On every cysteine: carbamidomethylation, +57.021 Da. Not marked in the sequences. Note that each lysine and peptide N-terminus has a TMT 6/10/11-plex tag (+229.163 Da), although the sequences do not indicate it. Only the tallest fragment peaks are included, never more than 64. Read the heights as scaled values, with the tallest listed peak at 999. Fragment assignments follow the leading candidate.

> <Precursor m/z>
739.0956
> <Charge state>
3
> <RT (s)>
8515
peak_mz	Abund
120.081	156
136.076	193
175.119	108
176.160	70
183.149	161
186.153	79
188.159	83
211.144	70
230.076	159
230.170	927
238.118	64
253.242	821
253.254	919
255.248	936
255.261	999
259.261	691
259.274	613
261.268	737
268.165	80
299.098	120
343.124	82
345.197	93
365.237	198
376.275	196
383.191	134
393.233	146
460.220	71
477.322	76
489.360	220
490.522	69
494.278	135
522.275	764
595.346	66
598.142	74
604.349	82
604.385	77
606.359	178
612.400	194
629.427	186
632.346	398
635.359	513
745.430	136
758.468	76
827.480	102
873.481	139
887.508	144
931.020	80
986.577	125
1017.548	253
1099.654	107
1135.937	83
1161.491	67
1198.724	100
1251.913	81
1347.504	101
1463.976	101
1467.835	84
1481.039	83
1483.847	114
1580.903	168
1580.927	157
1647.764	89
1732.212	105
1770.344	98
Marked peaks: immonium Y = 136.076, y1 = 175.119, cleaved tag = 230.170, int PIG = 268.165, a1 = 365.237, int PIGD = 383.191, b1 = 393.233, a2 = 494.278, b2 = 522.275, int PIGDVL = 595.346, y3-NH3 = 612.400, y3 = 629.427, b3 = 635.359, y4 = 758.468, b5-H2O = 827.480, y5 = 887.508, y6 = 986.577, b7 = 1017.548, y7 = 1099.654, y8 = 1198.724, y11 = 1483.847, y12 = 1580.927
Ranking: {"YEIPIGDVLVEEPKR": "99%"}
Modifications: only the fixed ones
Chemical formula: C96[13C]8H169N21[15N]2O29
Theoretical neutral mass: 2214.2666 Da
Intensity explained: 33%
Backbone bonds with an ion: 11 of 14
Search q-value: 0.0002
Source protein: Neutral alpha-glucosidase AB (MGAL_10B088361, A0A8B6E2Z9)
Neutral mass: 2214.265 Da

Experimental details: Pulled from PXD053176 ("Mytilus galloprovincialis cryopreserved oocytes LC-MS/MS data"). Taxon: Mytilus galloprovincialis. Sample conditions: material: oocytes; multiplexed conditions: seawater control, DMSO 1.5 M, ethylene glycol 1.5 M, each cryoprotectant with flash freezing or monitored slow freezing; fraction: 3. Digest: trypsin. Instrument of acquisition: LTQ Orbitrap Elite.